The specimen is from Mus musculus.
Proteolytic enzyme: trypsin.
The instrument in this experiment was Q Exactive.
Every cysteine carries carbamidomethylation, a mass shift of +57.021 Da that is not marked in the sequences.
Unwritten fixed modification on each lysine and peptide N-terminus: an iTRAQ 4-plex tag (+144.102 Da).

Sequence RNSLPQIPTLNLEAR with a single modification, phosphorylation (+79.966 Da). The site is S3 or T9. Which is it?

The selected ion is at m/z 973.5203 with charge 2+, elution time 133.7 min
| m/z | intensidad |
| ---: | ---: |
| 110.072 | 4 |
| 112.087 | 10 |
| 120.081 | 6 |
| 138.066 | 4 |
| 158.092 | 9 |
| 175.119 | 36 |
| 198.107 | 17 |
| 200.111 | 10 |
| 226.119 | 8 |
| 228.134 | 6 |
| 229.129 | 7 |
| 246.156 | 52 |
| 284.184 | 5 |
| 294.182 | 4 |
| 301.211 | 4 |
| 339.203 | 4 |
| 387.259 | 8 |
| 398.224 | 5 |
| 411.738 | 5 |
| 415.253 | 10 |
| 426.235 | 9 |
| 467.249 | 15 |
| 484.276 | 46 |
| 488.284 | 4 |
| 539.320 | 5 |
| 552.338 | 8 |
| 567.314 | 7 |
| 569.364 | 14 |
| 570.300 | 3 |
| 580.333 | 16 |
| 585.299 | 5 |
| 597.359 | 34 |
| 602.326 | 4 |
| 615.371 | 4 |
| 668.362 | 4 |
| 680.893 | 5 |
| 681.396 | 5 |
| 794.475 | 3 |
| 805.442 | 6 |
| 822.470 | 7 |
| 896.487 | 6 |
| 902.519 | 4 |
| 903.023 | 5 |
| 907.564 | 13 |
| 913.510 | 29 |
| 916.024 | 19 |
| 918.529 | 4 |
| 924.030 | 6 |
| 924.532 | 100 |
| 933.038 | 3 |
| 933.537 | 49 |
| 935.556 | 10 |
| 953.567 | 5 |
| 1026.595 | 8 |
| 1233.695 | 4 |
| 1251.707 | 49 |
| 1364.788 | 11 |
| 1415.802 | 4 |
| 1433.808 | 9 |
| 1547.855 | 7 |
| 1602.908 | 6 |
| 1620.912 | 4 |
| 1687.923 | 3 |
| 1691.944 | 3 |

site: S3 | peptide: RNS[Phospho]LPQIPTLNLEAR. The site that agrees with y8+ at 913.510, y11+ at 1251.707 and y12+ at 1364.788 is S3 and not T9.

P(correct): 99%
Peaks accounted for: immonium R-NH3 at 112.087; y1-NH3+ at 158.092; y1+ at 175.119; int(PQ) at 226.119; int(LN) at 228.134; y2-NH3+ at 229.129; y2+ at 246.156; b1+ at 301.211; int(LPQ) at 339.203; a2+ at 387.259; b2-NH3+ at 398.224; b2+ at 415.253; int(PTLN) at 426.235; b3-H3PO4+ at 484.276; y4+ at 488.284; int(PTLNL) at 539.320; y5-NH3+ at 585.299; b4-H3PO4+ at 597.359; y5+ at 602.326; int(PTLNLE) at 668.362; b11-H3PO4++ at 680.893; b11-H3PO4++ isotope at 681.396; b6-H3PO4+ at 822.470; y8-NH3+ at 896.487; y8+ at 913.510; p-H3PO4++ at 924.532; b7-H3PO4+ at 935.556; y9+ at 1026.595; y11-H2O+ at 1233.695; y11+ at 1251.707; y12+ at 1364.788; y13-H3PO4+ at 1433.808; y14-H3PO4+ at 1547.855; b13-H3PO4+ at 1602.908